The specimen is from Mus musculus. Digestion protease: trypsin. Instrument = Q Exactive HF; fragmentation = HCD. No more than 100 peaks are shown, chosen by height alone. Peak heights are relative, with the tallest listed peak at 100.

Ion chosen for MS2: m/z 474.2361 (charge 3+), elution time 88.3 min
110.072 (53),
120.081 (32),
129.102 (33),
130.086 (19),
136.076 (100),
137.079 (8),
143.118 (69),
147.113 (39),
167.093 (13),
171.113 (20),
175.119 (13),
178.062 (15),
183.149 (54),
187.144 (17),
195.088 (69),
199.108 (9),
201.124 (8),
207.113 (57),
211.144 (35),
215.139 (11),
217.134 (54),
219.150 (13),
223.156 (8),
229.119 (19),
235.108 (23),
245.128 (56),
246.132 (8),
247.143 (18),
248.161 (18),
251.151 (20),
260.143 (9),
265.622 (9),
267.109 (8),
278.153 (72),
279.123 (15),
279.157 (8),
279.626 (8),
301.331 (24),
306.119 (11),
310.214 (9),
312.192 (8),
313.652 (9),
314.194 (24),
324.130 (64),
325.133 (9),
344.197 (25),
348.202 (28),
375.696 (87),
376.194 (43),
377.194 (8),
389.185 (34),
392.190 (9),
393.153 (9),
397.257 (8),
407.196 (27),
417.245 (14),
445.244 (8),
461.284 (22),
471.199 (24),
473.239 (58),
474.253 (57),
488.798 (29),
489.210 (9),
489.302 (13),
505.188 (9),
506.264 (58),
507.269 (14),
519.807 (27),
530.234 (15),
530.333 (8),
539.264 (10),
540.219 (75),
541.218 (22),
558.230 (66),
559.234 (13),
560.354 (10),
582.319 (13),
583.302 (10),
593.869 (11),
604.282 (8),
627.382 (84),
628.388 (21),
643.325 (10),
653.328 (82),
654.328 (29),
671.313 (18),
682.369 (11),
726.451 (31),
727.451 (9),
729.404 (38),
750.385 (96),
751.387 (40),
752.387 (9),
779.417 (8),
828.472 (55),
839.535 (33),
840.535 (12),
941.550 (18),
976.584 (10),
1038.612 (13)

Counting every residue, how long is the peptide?
Length: 12 residues.

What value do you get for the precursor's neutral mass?
1419.686 Da, the result of (m/z minus 1.00728) times 3.

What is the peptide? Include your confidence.
GHEFSIPFVEMK
How sure: almost certain

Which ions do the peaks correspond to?
* 147.11 = y1
* 278.15 = y2
* 407.20 = y3
* 506.26 = y4
* 653.33 = y5
* 750.39 = y6
* 375.70 = y6(2+)
* 195.09 = b2
* 324.13 = b3
* 471.20 = b4
* 558.23 = b5
* 671.31 = b6
* 129.10 = y1-H2O
* 130.09 = y1-NH3
* 260.14 = y2-H2O
* 389.19 = y3-H2O
* 306.12 = b3-H2O
* 540.22 = b5-H2O
* 167.09 = a2
* 530.23 = a5
* 344.20 = PFV internal
* 473.24 = PFVE internal
* 604.28 = PFVEM internal
* 110.07 = H immonium
* 120.08 = F immonium
* 279.16 = y2 iso1
* 325.13 = b3 iso1
* 376.19 = y6(2+) iso1
* 507.27 = y4 iso1
* 541.22 = b5-H2O iso1
* 559.23 = b5 iso1
* 654.33 = y5 iso1
* 751.39 = y6 iso1
* 752.39 = y6 iso2
Probable second peptide in the scan: YAPLHLVPLIER (3+, m/z 474.28): y1 175.12, b2 235.11, y3 417.25, b4 445.24, y4 530.33, y5 627.38, y6 726.45, y7 839.54